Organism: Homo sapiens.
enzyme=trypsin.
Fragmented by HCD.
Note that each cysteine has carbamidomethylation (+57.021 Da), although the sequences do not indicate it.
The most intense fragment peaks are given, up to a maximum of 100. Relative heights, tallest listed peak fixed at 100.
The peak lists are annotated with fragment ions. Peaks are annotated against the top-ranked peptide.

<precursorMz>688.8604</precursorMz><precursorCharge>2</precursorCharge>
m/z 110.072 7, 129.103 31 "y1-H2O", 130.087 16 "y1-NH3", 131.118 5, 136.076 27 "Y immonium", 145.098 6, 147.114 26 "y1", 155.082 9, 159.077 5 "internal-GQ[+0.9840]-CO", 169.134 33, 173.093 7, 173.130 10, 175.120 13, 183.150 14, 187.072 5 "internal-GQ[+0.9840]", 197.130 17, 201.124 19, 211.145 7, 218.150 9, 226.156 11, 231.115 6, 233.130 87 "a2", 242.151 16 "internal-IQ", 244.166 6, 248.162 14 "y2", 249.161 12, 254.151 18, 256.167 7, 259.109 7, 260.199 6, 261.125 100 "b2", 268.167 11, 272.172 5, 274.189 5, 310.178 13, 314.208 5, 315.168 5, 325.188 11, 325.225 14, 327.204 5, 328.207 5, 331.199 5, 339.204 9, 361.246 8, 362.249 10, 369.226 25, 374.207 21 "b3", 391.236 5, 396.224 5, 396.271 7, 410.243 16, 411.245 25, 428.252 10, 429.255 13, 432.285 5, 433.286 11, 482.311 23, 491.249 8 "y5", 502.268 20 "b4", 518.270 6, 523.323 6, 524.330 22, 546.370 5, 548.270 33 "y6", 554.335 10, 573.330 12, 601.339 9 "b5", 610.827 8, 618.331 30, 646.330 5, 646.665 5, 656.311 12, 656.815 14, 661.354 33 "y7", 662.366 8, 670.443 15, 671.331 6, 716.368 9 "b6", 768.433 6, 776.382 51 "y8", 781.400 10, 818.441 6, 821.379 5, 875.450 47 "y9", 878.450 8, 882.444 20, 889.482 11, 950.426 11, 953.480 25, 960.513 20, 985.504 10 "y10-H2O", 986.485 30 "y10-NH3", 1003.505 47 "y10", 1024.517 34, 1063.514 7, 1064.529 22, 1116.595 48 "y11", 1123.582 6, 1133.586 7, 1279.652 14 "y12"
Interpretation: PYIQVDIGGGQ[+0.9840]TK - near certain, 99%
Chemical formula: C61H97N15O21; Mass error: +5.7 ppm; Intensity explained: 45%; Protein: Endoplasmic reticulum chaperone BiP (HSPA5, P11021); Location: 126-138; Protein's organism: Homo sapiens